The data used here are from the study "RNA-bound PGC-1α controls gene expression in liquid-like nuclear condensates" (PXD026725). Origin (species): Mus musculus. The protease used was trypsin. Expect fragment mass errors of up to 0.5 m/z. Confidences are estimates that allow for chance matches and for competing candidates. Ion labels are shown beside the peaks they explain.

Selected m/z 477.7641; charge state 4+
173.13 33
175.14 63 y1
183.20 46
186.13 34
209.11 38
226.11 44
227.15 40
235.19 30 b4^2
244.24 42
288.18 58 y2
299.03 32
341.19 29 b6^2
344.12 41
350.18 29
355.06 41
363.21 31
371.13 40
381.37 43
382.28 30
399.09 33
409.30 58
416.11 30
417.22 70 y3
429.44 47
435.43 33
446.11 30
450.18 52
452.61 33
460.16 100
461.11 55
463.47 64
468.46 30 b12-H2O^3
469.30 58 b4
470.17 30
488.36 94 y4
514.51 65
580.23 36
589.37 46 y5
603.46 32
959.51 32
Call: LNKIPDHIPQYTAELR - confident, 99%
Elemental formula: C86H138N24O25; Theoretical neutral mass: 1907.0265 Da; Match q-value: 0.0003; Protein's organism: Mus musculus; Neutral mass: 1907.027 Da; Order taken from the database: L1-I4, P5-D6, H7-Y11